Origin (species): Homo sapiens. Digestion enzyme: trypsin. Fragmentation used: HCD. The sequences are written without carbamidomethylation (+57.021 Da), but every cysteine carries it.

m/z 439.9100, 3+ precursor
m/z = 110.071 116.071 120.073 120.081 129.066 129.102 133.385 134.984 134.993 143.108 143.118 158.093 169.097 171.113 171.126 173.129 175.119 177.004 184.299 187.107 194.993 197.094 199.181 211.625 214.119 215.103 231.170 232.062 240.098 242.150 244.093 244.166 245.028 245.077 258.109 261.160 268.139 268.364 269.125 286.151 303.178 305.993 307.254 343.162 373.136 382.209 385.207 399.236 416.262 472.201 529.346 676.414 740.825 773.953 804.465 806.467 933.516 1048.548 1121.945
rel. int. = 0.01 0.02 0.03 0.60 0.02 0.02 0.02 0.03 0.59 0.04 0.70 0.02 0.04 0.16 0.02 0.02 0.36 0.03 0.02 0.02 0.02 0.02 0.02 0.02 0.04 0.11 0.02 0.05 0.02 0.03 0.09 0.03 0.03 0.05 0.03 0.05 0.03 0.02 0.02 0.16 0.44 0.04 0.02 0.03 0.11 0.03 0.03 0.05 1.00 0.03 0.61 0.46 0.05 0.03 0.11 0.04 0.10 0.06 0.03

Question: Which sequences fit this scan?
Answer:
1. GIVN(deam)EQFLLQR	almost certain

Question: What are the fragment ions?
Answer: 120.08: imm(F) | 143.12: a2 | 158.09: y1-NH3 | 171.11: b2 | 175.12: y1 | 187.11: VN(deam)-CO internal | 215.10: VN(deam) internal | 240.10: EQ-H2O internal | 242.15: LQ internal | 245.08: N(deam)E internal | 258.11: EQ internal | 261.16: FL internal | 286.15: y2-NH3 | 303.18: y2 | 373.14: N(deam)EQ internal | 385.21: b4 | 399.24: y3-NH3 | 416.26: y3 | 472.20: VN(deam)EQ internal | 529.35: y4 | 676.41: y5 | 933.52: y7 | 1048.55: y8

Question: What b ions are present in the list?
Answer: b2 and b4.

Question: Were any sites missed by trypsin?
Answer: None.

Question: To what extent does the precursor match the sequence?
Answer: Computed m/z 439.9102, giving -0.5 ppm error.

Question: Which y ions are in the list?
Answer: y1, y2, y3, y4, y5, y7 and y8.